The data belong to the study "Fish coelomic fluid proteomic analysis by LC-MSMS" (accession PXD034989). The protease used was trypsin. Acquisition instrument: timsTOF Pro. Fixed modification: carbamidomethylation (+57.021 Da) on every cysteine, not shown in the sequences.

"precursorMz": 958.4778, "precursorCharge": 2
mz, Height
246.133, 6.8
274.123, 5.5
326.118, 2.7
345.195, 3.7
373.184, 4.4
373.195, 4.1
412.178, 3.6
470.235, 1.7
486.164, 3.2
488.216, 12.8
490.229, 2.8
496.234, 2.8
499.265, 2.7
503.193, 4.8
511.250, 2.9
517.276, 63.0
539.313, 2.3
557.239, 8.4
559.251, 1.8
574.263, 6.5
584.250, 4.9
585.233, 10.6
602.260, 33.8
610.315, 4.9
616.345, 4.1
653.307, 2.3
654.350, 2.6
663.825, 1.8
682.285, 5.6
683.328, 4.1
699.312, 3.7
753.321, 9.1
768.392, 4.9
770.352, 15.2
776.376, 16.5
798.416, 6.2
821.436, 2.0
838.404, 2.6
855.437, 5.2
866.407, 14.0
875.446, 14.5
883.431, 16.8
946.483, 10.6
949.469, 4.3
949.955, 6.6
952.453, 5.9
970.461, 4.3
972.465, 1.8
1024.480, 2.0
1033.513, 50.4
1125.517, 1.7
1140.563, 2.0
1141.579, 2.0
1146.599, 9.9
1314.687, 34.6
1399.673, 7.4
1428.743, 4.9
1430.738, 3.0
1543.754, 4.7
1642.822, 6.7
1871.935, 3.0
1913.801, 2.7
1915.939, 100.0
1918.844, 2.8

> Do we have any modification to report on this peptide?
The answer is no.

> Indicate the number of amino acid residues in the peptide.
The peptide is 17 residues long.

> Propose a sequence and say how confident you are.
CLVDNPAISAVCVPWSK (confident, 99%)

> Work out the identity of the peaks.
| m/z | ion |
|---|---|
| 274.123 | b2 |
| 345.195 | a3 |
| 373.195 | b3 |
| 488.216 | b4 |
| 499.265 | y4-H2O |
| 517.276 | y4 |
| 574.263 | a5 |
| 584.250 | b5-H2O |
| 585.233 | b5-NH3 |
| 602.260 | b5 |
| 616.345 | y5 |
| 682.285 | b6-NH3 |
| 699.312 | b6 |
| 753.321 | b7-NH3 |
| 770.352 | b7 |
| 776.376 | y6 |
| 855.437 | a8 |
| 866.407 | b8-NH3 |
| 875.446 | y7 |
| 883.431 | b8 |
| 946.483 | y8 |
| 949.469 | precursor-H2O++ |
| 949.955 | precursor-NH3++ |
| 952.453 | b9-H2O |
| 970.461 | b9 |
| 1024.480 | b10-NH3 |
| 1033.513 | y9 |
| 1140.563 | b11 |
| 1146.599 | y10 |
| 1314.687 | y12 |
| 1399.673 | b13 |
| 1428.743 | y13 |
| 1543.754 | y14 |
| 1642.822 | y15 |
| 1915.939 | precursor |

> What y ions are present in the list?
y4, y5, y6, y7, y8, y9, y10, y12, y13, y14 and y15.

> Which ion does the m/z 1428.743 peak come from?
Peak at m/z 1428.743, assigned y13: the last 13 residues (NPAISAVCVPWSK), charge 1+.

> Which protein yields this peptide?
trypsin (cfi, A0A8D0DBK5, Sander lucioperca), residues 780 to 796.

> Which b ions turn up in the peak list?
b2, b3, b4, b5, b6, b7, b8, b9, b11 and b13.